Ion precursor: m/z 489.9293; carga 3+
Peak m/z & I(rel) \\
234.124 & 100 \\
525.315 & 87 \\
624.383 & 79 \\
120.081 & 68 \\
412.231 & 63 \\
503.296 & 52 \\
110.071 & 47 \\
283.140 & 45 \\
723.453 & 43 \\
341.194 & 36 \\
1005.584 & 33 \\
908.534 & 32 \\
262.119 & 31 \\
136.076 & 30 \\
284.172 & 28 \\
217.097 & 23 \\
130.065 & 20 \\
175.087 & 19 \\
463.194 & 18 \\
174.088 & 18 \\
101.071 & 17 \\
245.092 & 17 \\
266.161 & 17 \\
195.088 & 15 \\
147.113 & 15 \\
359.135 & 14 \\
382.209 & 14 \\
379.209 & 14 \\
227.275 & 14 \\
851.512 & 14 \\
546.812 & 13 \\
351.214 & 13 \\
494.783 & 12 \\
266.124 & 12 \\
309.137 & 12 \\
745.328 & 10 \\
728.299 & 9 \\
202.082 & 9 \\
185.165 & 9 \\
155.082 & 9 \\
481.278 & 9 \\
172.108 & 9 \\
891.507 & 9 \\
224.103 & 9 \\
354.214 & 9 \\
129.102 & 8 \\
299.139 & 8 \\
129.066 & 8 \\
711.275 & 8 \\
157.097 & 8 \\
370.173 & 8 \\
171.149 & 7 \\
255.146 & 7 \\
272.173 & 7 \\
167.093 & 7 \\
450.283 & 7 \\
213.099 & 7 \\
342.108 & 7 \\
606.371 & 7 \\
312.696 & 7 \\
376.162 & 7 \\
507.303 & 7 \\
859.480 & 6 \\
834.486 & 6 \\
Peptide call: NFNSPGQVVIAGHK
Confidence in the match: secure, 99%
Modifications: none
Formula: C65H102N20O19
Mass error: +2.1 ppm
Share of listed intensity explained: 81%
Precursor neutral mass: 1466.766 Da
Termini: one end was not made by the enzyme
Order taken from the database: N1-F2
Fragment ions: 147.113 [y1], 284.172 [y2], 341.194 [y3], 412.231 [y4], 525.315 [y5], 624.383 [y6], 312.696 [y6^2], 723.453 [y7], 851.512 [y8], 908.534 [y9], 1005.584 [y10], 503.296 [y10^2], 546.812 [y11^2], 262.119 [b2], 376.162 [b3], 463.194 [b4], 745.328 [b7], 129.102 [y1-H2O], 266.161 [y2-H2O], 834.486 [y8-NH3], 891.507 [y9-NH3], 494.783 [y10-NH3^2], 245.092 [b2-NH3], 359.135 [b3-NH3], 728.299 [b7-NH3], 234.124 [a2], 129.066 [int. AG], 155.082 [int. PG], 167.093 [int. GH-CO], 174.088 [int. NS-CO], 195.088 [int. GH], 202.082 [int. NS], 266.124 [int. AGH], 283.140 [int. PGQ], 370.173 [int. SPGQ], 379.209 [int. IAGH], 382.209 [int. PGQV], 481.278 [int. PGQVV], 101.071 [Q immonium], 110.071 [H immonium], 120.081 [F immonium]

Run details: Cleavage enzyme: trypsin. Ion dissociation was performed by HCD.